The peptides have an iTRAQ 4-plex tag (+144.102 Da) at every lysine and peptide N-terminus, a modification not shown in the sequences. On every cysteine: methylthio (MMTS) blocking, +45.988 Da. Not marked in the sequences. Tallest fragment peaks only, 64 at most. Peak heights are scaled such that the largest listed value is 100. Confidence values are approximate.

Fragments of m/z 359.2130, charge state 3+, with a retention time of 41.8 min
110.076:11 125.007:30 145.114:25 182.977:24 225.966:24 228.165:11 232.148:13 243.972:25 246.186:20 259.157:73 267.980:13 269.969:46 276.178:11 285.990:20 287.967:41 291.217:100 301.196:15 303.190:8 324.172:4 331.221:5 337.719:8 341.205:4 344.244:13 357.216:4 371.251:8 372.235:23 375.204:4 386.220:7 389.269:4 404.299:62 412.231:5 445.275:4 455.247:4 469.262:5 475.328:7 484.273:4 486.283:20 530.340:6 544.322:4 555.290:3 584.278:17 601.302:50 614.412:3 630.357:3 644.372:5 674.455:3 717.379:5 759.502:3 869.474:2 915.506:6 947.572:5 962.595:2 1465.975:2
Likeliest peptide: NINDALK
Certainty: near certain, 99%
Elemental formula: C41[13C]6H82N12[15N]2O14
Bonds covered: 6 of 6
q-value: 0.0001
Neutral mass: 1074.617 Da
Fragment annotation: 259.16 is b1; 291.22 is y1; 344.24 is a2; 372.24 is b2; 404.30 is y2; 469.26 is b3-NH3; 475.33 is y3; 486.28 is b3; 584.28 is b4-NH3; 601.30 is b4

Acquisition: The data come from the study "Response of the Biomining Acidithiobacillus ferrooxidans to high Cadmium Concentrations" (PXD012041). organism=Acidithiobacillus ferrooxidans ATCC 53993. Sample conditions: strain: ATCC 53993; material: cells; itraq mix: control (114), adapted to 100 mM CdSO4 (115), 60 min shock in 75 mM CdSO4 (116). The sample was digested using trypsin. The measurements were made on TripleTOF 5600.